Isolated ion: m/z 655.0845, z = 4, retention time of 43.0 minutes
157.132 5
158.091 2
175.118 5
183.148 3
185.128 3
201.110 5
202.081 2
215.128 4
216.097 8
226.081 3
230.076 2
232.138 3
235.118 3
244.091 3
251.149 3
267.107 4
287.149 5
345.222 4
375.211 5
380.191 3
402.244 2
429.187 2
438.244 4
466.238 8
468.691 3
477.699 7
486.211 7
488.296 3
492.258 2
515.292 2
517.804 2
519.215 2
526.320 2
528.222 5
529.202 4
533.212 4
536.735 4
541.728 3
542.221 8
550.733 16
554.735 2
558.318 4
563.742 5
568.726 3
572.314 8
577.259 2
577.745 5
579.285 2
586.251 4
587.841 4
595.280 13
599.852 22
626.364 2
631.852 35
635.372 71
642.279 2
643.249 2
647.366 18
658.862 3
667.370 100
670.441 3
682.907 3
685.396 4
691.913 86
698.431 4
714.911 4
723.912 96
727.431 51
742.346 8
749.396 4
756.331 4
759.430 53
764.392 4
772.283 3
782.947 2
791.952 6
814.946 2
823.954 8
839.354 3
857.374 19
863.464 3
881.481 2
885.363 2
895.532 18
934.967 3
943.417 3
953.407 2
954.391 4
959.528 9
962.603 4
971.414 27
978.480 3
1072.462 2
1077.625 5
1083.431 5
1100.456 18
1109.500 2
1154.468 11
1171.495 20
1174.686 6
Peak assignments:
| m/z | ion |
|---|---|
| 175.118 | y1 |
| 232.138 | y2 |
| 345.222 | y3 |
| 492.258 | y4 |
| 579.285 | y5 |
| 749.396 | y7 |
| 959.528 | y9 |
| 558.318 | y10²⁺ |
| 631.852 | y11²⁺ |
| 667.370 | y12²⁺ |
| 723.912 | y13²⁺ |
| 759.430 | y14²⁺ |
| 823.954 | y15²⁺ |
| 216.097 | b2 |
| 466.238 | b4 |
| 595.280 | b5 |
| 742.346 | b6 |
| 857.374 | b7 |
| 429.187 | b7²⁺ |
| 971.414 | b8 |
| 486.211 | b8²⁺ |
| 1100.456 | b9 |
| 550.733 | b9²⁺ |
| 1171.495 | b10 |
| 586.251 | b10²⁺ |
| 934.967 | b16²⁺ |
| 158.091 | y1-NH3 |
| 515.292 | y5-CH4SO |
| 572.314 | y6-CH4SO |
| 685.396 | y7-CH4SO |
| 895.532 | y9-CH4SO |
| 526.320 | y10-CH4SO²⁺ |
| 599.852 | y11-CH4SO²⁺ |
| 635.372 | y12-CH4SO²⁺ |
| 658.862 | y12-NH3²⁺ |
| 691.913 | y13-CH4SO²⁺ |
| 714.911 | y13-H2O²⁺ |
| 727.431 | y14-CH4SO²⁺ |
| 791.952 | y15-CH4SO²⁺ |
| 814.946 | y15-H2O²⁺ |
| 953.407 | b8-H2O |
| 954.391 | b8-NH3 |
| 477.699 | b8-NH3²⁺ |
| 1083.431 | b9-NH3 |
| 541.728 | b9-H2O²⁺ |
| 542.221 | b9-NH3²⁺ |
| 1154.468 | b10-NH3 |
| 438.244 | a4 |
| 943.417 | a8 |
| 1072.462 | a9 |
| 157.132 | int(AL-CO) |
| 185.128 | int(AL) |
| 202.081 | int(DN-CO) |
| 226.081 | int(NE-H2O) |
| 230.076 | int(DN) |
| 244.091 | int(NE) |
| 251.149 | int(LH) |
| 267.107 | int(HE) |
| 375.211 | int(AFR) |
| 380.191 | int(LHE) |
| 488.296 | int(LAFR) |
| 529.202 | int(HEFD) |
Putative peptide: TNLHEFDNEALAFRPILGSM[+15.9949]LGR [99%]
Modified residues: oxidation on M20 | Theoretical neutral mass: 2616.3119 Da | Precursor error: -1.1 ppm | Share of listed intensity explained: 86% | Cleavages seen: 18 of 22 | Residues the ladder does not order: T1-N2, L3-H4, P15-I16, L17-G18

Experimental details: The biological source of the sample is Arabidopsis thaliana. The digest was prepared with trypsin.